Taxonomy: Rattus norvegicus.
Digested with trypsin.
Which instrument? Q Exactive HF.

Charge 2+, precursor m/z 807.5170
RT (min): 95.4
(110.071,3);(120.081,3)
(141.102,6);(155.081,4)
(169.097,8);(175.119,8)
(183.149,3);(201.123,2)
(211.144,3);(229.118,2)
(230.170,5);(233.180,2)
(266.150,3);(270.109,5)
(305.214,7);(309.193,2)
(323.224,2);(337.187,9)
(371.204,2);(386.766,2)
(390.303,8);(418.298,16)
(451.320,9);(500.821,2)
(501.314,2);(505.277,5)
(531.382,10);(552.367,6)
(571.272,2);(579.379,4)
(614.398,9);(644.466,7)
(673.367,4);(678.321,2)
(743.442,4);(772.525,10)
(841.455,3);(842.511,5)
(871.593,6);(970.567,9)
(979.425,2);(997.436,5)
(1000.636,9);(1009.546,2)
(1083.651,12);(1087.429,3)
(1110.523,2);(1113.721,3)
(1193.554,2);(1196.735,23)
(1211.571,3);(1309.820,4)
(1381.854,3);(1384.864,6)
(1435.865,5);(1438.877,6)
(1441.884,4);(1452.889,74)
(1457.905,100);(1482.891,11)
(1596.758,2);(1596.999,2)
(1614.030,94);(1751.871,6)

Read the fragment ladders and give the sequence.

The precursor appears at m/z 807.5170 with charge 2+; its neutral mass is 1613.019 Da.

In the y series, reading runs from the C-terminus and begins at water plus a proton (19.018):
y1 175.119: +156.101 = R
y? 501.314: +326.195 = an unread stretch
y? 614.398: +113.084 = L/I
y? 743.442: +129.044 = E
y? 842.511: +99.069 = V
y? 970.567: +128.056 = Q
y? 1083.651: +113.084 = L/I
y? 1196.735: +113.084 = L/I
Taking the last y ion from MH+ leaves 417.29 = L/I with the terminal +304.21

b series, N-terminal end first, starting from the mass of a proton (1.007):
b1 418.298: +417.291 = L/I with the terminal +304.21
b2 531.382: +113.084 = L/I
b3 644.466: +113.084 = L/I
b4 772.525: +128.059 = Q
b5 871.593: +99.068 = V
b6 1000.636: +129.043 = E
b7 1113.721: +113.085 = L/I

These steps get as far as (tmtpro)-LLLQVEL(326.195 Da)R, leaving the gaps open. Read L as L or I.

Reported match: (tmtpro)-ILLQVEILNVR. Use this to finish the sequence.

- LNV: calculated 326.195, observed 326.195
Whole peptide: calculated 1613.020 Da, measured 1613.019.

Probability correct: 0.99
Assignments:
- 1614.030: precursor
- 1196.735: y10
- 418.298: b1
- 1083.651: y9
- 772.525: b4
- 531.382: b2
- 1000.636: b6
- 614.398: y5
- 970.567: y8
- 175.119: y1
- 390.303: a1
- 644.466: b3
- 305.214: cleaved tag
- 871.593: b5
- 842.511: y7
- 743.442: y6
- 1113.721: b7
- 371.204: y3-NH3
- 501.314: y4